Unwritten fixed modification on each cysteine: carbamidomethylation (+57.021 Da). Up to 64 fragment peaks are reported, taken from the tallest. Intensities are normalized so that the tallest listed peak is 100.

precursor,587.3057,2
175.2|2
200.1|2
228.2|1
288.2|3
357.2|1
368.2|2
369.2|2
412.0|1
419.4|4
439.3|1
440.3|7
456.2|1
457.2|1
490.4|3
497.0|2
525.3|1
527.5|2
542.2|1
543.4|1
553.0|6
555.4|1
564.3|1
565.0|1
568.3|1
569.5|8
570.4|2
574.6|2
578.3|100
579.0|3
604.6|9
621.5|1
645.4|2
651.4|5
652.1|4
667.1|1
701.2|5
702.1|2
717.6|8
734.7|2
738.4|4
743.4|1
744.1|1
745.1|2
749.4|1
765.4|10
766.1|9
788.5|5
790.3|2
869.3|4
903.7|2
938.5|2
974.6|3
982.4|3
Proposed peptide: QAADALNAMIR
Assignment confidence: very high
Precursor error: -0.3 ppm
Matched intensity: 61%
Measured neutral mass: 1172.597 Da
Order taken from the database: Q1-A2, A3-D4, I10-R11
Assigned peaks:
y2: 288.2
y3: 419.4
b5-NH3: 440.3
y4: 490.4
precursor-H2O++: 578.3
y5: 604.6
y6: 717.6
b8-NH3: 738.4
y7: 788.5
b9-NH3: 869.3
y9: 974.6
b10-NH3: 982.4

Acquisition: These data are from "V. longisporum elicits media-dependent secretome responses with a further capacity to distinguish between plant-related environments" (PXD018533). The sample was obtained from Verticillium longisporum. Conditions of this sample: strain: Vl43; material: culture supernatant (exoproteome); medium: simulated xylem medium; time: 4 days in test medium after 4 days pre-culture. Digestion protease: trypsin. Instrument: LTQ Orbitrap Velos; fragmentation: CID. Fragment m/z values are accurate only to about 0.5.